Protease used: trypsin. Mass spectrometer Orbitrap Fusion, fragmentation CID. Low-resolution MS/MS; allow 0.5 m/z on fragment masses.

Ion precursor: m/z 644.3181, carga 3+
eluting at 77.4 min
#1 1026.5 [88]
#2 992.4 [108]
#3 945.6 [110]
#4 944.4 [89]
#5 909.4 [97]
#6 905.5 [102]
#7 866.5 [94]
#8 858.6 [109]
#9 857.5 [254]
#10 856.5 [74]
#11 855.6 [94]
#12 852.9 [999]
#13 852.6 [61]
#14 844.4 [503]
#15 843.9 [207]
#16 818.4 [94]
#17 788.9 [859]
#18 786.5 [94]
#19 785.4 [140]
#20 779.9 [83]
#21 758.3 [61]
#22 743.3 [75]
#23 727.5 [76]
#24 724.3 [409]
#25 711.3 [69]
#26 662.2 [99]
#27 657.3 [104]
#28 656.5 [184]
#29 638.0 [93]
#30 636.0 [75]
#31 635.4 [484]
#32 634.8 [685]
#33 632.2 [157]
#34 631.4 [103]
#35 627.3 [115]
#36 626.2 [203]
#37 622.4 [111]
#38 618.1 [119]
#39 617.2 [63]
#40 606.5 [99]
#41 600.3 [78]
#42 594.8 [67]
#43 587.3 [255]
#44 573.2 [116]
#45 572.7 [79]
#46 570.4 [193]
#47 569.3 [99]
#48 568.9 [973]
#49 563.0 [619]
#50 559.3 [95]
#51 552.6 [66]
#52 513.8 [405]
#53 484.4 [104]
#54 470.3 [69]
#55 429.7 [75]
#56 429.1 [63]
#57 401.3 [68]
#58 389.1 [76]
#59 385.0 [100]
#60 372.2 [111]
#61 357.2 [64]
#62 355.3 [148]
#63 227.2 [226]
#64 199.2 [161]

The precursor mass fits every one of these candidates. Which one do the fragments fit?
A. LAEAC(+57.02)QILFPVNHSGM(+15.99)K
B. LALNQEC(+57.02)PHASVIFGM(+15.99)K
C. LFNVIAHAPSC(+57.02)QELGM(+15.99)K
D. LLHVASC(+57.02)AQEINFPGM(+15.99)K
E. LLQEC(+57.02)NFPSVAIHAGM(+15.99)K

E.

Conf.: 0.99
Annotation: 852.9 is y15(2+), 788.9 is y14(2+), 635.4 is y12-18(2+), 724.3 is y13(2+), 513.8 is y10(2+), 587.3 is y11(2+), 227.2 is b2, 626.2 is b5-18, 199.2 is a2, 355.3 is b3, 372.2 is y7(2+), 484.4 is b4, 905.5 is b7, 909.4 is y16(2+), 559.3 is y5, 1026.5 is y10, 743.3 is y7, 594.8 is b10(2+), 758.3 is b6